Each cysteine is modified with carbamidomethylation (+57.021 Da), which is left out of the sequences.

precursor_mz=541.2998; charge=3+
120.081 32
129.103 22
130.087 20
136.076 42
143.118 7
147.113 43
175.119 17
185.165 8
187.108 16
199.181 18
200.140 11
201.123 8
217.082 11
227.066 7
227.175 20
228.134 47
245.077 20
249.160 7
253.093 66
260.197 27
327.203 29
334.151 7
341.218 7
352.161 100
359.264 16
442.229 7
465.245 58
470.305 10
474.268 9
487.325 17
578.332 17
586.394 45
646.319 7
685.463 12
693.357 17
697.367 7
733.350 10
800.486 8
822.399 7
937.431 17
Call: DHVLIDEDVVQVIK
Match probability: 0.99
Other contenders: none
Mods: none
Calculated monoisotopic mass: 1620.8723 Da
Precursor error: +3.3 ppm
Precursor neutral mass: 1620.878 Da
Fragment assignments:
- 129.103: y1-H2O
- 130.087: y1-NH3
- 147.113: y1
- 199.181: internal LI-CO
- 200.140: internal VQ-CO
- 217.082: internal DE-CO
- 227.066: internal DE-H2O
- 227.175: internal LI
- 228.134: internal VQ
- 245.077: internal DE
- 253.093: b2
- 260.197: y2
- 327.203: internal VVQ
- 334.151: b3-H2O
- 341.218: internal QVI
- 352.161: b3
- 359.264: y3
- 442.229: internal DVVQ
- 465.245: b4
- 487.325: y4
- 578.332: b5
- 586.394: y5
- 685.463: y6
- 693.357: b6
- 800.486: y7
- 822.399: b7
- 937.431: b8

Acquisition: Species in the dataset: Caenorhabditis elegans and Homo sapiens. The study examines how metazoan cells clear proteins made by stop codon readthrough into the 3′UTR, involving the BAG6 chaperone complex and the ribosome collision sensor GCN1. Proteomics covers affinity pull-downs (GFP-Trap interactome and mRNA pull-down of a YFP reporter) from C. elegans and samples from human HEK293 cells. The digestion used trypsin. For these measurements the instrument was Q Exactive HF and fragmentation was done by HCD.